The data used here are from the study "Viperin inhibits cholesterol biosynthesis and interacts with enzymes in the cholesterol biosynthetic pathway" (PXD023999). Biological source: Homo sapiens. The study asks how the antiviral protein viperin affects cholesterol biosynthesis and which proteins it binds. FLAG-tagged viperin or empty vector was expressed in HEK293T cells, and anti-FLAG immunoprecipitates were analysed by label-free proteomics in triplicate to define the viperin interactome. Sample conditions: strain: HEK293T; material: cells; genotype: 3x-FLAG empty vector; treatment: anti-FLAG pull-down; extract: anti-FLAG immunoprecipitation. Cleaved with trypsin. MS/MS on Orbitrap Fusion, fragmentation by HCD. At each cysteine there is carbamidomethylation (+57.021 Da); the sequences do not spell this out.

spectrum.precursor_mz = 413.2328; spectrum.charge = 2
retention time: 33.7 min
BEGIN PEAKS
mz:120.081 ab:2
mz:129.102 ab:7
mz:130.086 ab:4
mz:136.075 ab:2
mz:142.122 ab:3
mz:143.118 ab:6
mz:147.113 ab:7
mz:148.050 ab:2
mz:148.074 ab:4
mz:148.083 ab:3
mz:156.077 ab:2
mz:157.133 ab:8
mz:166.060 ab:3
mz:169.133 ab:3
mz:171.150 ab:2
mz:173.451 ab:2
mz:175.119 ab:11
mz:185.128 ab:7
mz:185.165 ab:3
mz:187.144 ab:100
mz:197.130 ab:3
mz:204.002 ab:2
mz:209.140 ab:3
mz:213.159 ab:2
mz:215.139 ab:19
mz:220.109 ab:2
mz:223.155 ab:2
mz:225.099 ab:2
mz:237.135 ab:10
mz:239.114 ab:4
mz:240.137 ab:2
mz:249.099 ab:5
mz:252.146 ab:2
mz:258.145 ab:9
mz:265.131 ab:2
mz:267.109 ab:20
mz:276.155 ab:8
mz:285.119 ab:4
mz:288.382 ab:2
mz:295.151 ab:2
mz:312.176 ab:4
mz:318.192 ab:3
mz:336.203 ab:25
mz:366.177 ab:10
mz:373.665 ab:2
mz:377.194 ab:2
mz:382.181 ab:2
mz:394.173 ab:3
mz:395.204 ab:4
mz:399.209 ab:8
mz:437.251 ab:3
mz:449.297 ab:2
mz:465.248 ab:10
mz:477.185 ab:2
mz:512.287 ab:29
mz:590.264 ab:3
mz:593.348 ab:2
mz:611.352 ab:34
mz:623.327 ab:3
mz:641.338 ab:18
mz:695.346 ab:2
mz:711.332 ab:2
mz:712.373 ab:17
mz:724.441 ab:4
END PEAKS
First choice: LAEISHR
Confidence in the match: 0.99
PTMs: none; Molecular formula: C35H60N12O11; Precursor mass error: +0.7 ppm; Bond coverage: 6 of 6; Observed mass: 824.451 Da; Residues the ladder does not order: none
Fragment ions:
- y1 +R, 175.119
- y2 +H, 312.176
- y3 +S, 399.209
- y4 +I, 512.287
- y5 +E, 641.338
- y6 +A, 712.373
- b2 +LA, 185.128
- y2-NH3, 295.151
- y3-NH3, 382.181
- y5-H2O, 623.327
- y6-NH3, 695.346
- a2, 157.133